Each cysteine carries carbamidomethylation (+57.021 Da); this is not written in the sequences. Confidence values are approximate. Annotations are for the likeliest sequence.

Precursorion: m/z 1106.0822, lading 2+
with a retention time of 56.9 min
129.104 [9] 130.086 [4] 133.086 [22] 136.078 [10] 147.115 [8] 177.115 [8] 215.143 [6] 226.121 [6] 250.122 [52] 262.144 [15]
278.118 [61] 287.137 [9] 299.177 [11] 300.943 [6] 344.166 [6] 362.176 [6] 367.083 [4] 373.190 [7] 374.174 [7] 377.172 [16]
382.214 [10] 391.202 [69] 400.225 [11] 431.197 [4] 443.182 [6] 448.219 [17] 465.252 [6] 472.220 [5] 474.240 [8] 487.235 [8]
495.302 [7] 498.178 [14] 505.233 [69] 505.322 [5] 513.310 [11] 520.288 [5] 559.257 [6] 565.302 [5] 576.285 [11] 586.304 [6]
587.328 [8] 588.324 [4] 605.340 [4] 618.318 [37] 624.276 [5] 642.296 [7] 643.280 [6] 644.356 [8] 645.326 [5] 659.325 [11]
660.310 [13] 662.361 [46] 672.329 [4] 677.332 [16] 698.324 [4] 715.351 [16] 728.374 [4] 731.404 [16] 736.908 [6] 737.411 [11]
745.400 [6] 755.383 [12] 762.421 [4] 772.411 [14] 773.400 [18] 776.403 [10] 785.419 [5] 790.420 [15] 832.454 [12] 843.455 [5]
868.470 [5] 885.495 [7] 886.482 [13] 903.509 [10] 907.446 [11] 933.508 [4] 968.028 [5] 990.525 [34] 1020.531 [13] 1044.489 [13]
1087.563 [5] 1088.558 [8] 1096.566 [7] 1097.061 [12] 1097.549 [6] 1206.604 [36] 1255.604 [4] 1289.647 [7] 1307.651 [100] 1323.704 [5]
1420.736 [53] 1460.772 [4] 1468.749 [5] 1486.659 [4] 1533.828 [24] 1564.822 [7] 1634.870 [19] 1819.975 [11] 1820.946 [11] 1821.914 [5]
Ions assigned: 147.115 (y1) | 262.144 (y2) | 377.172 (y3) | 505.233 (y5) | 618.318 (y6) | 731.404 (y7) | 832.454 (y8) | 933.508 (y9) | 990.525 (y10) | 1206.604 (y12) | 1307.651 (y13) | 1420.736 (y14) | 1533.828 (y15) | 1634.870 (y16) | 278.118 (b2) | 391.202 (b3) | 576.285 (b5) | 677.332 (b6) | 790.420 (b7) | 903.509 (b8) | 129.104 (y1-18) | 130.086 (y1-17) | 1289.647 (y13-18) | 645.326 (y13-18^2) | 373.190 (b3-18) | 374.174 (b3-17) | 431.197 (b4-17) | 559.257 (b5-17) | 659.325 (b6-18) | 660.310 (b6-17) | 772.411 (b7-18) | 773.400 (b7-17) | 885.495 (b8-18) | 886.482 (b8-17) | 250.122 (a2) | 762.421 (a7) | 1096.566 (prec-18^2) | 1097.061 (prec-17^2) | 215.143 (int. TL) | 287.137 (int. GQT) | 299.177 (int. LGQ) | 400.225 (int. LGQT) | 136.078 (imm. Y)
Assignment: NYLGQTLITTDGTTLLGADDK via the M+1 peak
Reliability: probable
Modifications: none
Chemical formula: C95H156N24O36
Neutral mass: 2210.150 Da (M+1 peak)
Residues the ladder does not order: N1-Y2, G4-Q5, T10-D11, G17-A18

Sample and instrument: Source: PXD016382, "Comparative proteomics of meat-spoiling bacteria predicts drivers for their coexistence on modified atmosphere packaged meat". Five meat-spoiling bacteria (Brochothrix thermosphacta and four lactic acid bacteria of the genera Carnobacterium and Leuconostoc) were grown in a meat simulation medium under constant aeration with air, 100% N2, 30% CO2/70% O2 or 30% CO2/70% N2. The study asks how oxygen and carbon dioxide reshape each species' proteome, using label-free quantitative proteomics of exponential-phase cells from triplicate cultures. Sample conditions: material: bacterial cells; medium: meat simulation medium; time: exponential growth phase. Proteins were subjected to digestion with trypsin. Recorded with HCD fragmentation (instrument: Q Exactive HF-X).